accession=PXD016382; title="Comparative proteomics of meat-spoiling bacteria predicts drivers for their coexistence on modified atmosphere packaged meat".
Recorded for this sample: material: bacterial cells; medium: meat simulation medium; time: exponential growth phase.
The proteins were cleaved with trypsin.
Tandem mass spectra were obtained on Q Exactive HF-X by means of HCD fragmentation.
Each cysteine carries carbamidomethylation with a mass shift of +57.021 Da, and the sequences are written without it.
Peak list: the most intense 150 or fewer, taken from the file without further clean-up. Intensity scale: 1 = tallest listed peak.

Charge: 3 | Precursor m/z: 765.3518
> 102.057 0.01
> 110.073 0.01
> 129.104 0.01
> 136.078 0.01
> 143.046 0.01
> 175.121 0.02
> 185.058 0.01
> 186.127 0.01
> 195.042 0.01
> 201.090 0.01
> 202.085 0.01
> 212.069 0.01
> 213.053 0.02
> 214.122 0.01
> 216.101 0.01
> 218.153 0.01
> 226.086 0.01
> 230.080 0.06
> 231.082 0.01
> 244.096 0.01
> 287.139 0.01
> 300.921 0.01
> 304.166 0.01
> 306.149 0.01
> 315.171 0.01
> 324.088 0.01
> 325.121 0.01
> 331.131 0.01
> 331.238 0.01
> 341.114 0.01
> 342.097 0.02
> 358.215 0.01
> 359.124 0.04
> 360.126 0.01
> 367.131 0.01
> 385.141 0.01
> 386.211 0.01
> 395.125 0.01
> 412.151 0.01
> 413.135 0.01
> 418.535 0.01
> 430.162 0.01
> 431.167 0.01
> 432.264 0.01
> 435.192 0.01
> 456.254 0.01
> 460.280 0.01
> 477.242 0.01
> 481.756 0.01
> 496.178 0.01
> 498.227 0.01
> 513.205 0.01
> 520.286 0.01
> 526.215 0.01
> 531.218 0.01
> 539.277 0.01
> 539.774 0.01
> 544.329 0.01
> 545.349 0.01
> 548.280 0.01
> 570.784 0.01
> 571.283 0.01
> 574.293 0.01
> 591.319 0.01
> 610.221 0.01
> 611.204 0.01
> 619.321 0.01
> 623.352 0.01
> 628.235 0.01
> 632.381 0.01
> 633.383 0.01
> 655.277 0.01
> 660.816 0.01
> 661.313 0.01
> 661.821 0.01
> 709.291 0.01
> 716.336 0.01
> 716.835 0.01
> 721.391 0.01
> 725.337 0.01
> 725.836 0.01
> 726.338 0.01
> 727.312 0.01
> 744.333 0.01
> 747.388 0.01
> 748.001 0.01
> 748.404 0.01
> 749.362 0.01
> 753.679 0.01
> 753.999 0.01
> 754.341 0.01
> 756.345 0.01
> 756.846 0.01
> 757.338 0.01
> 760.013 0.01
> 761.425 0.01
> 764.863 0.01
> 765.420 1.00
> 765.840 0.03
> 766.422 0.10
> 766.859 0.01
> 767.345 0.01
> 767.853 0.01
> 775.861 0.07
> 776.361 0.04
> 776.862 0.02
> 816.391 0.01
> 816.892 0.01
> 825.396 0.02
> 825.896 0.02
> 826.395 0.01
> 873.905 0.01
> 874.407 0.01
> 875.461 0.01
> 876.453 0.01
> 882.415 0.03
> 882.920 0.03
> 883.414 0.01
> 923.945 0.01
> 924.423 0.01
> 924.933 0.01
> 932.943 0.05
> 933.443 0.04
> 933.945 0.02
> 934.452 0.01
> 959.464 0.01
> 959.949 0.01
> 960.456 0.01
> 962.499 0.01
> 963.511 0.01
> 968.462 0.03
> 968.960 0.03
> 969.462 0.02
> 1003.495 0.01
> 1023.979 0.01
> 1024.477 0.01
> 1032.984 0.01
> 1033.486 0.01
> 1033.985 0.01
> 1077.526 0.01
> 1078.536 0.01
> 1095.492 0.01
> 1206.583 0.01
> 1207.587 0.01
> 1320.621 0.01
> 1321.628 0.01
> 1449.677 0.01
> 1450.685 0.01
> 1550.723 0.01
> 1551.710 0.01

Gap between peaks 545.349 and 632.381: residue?
Difference 87.032, in line with serine (S) (residue mass 87.032).

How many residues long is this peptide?
Number of residues: 20.

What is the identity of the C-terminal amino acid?
The residue is arginine (R).

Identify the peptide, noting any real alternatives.
DNEATNVTENEDSNESLKER
Confidence: near certain, 99%
Runners-up: none

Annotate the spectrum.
{"102.057": "imm. E", "175.121": "y1", "186.127": "int NV-CO", "201.090": "int EA", "202.085": "a2", "212.069": "b2-H2O", "213.053": "b2-NH3", "214.122": "int NV", "216.101": "int TN", "226.086": "int NE-H2O", "230.080": "b2", "231.082": "b2 13C", "244.096": "int NE", "287.139": "y2-NH3", "304.166": "y2", "315.171": "int TNV", "331.131": "a3", "341.114": "b3-H2O", "342.097": "b3-NH3", "359.124": "b3", "360.126": "b3 13C", "386.211": "int ATNV", "412.151": "b4-H2O", "413.135": "b4-NH3", "430.162": "b4", "431.167": "b4 13C", "432.264": "y3", "481.756": "y8^2", "513.205": "b5-H2O", "545.349": "y4", "628.235": "b6-NH3", "632.381": "y5", "633.383": "y5 13C", "660.816": "y11^2", "661.313": "y11^2 13C", "661.821": "y11^2 13C2", "716.336": "y12-H2O^2", "716.835": "y12-H2O^2 13C", "725.337": "y12^2", "725.836": "y12^2 13C", "726.338": "y12^2 13C2", "744.333": "b7", "761.425": "y6", "767.345": "y13-NH3^2", "767.853": "y13-NH3^2 13C", "775.861": "y13^2", "776.361": "y13^2 13C", "776.862": "y13^2 13C2", "816.391": "y14-H2O^2", "816.892": "y14-H2O^2 13C", "825.396": "y14^2", "825.896": "y14^2 13C", "826.395": "y14^2 13C2", "873.905": "y15-NH3^2", "874.407": "y15-NH3^2 13C", "882.415": "y15^2", "882.920": "y15^2 13C", "923.945": "y16-H2O^2", "924.423": "y16-NH3^2", "924.933": "y16-NH3^2 13C", "932.943": "y16^2", "933.443": "y16^2 13C", "933.945": "y16^2 13C2", "934.452": "y16^2 13C3", "959.464": "y17-H2O^2", "959.949": "y17-NH3^2", "960.456": "y17-NH3^2 13C", "962.499": "y8", "963.511": "y8 13C", "968.462": "y17^2", "968.960": "y17^2 13C", "969.462": "y17^2 13C2", "1023.979": "y18-H2O^2", "1024.477": "y18-NH3^2", "1032.984": "y18^2", "1033.486": "y18^2 13C", "1033.985": "y18^2 13C2", "1077.526": "y9", "1078.536": "y9 13C", "1206.583": "y10", "1207.587": "y10 13C", "1320.621": "y11", "1321.628": "y11 13C", "1449.677": "y12", "1450.685": "y12 13C", "1550.723": "y13"}